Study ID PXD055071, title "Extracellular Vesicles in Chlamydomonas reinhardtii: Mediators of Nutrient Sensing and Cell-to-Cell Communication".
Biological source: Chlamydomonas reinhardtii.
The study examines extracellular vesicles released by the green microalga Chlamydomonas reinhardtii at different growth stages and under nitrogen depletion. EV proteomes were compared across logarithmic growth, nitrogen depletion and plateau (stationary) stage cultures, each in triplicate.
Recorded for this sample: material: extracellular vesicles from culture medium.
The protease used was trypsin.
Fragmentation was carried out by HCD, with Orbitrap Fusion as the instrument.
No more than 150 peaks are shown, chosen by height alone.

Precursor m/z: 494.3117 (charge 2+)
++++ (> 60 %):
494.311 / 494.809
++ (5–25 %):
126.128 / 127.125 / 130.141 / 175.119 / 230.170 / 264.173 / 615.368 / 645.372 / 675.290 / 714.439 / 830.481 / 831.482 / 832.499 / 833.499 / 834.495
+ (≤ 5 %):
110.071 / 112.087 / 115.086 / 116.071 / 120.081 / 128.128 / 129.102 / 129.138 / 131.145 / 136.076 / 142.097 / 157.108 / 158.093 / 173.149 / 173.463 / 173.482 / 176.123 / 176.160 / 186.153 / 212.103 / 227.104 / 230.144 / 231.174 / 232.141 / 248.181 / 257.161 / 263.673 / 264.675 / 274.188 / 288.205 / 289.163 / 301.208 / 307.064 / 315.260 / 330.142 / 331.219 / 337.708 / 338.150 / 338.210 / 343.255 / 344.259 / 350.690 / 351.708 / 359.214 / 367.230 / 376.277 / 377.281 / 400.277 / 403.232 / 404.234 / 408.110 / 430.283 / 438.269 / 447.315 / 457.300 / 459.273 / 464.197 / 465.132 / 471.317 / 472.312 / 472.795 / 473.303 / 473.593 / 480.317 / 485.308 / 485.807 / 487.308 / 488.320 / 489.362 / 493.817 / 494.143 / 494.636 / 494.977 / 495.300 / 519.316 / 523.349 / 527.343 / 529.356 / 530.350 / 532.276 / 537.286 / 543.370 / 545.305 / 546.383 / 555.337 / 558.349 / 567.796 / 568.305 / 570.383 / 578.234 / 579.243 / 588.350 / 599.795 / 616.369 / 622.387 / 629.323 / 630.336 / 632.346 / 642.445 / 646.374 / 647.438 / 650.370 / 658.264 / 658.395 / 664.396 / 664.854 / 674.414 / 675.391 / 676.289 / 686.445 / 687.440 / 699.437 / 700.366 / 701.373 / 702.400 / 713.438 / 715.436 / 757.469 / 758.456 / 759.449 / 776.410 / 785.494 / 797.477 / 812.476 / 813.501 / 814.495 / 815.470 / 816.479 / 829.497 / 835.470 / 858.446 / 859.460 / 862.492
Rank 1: (+229.16)-IGSAGVVR
Certainty: secure, 98%
Formula: C40[13C]4H79N12[15N]O12; Precursor error: +1.3 ppm; Explained intensity: 63%; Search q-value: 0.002; Taxon: Chlamydomonas reinhardtii; Neutral mass: 986.609 Da; Residues the ladder does not order: none
Peak labels: 112.087 -> immonium R-NH3 | 126.128 -> tag reporter | 127.125 -> tag reporter | 128.128 -> tag reporter | 129.138 -> tag reporter | 130.141 -> tag reporter | 131.145 -> tag reporter | 157.108 -> y1-H2O+ | 158.093 -> y1-NH3+ | 175.119 -> y1+ | 176.123 -> y1+ M+1 | 230.170 -> tag ion | 231.174 -> tag ion M+1 | 257.161 -> y2-NH3+ | 274.188 -> y2+ | 315.260 -> a1+ | 343.255 -> b1+ | 344.259 -> b1+ M+1 | 400.277 -> b2+ | 430.283 -> y4+ | 485.308 -> precursor-H2O++ | 485.807 -> precursor-H2O++ M+1 | 487.308 -> b3+ | 494.311 -> precursor++ | 494.809 -> precursor++ M+1 | 530.350 -> a4+ | 558.349 -> b4+ | 588.350 -> y6+ | 615.368 -> b5+ | 616.369 -> b5+ M+1 | 645.372 -> y7+ | 646.374 -> y7+ M+1 | 686.445 -> a6+ | 714.439 -> b6+ | 813.501 -> b7+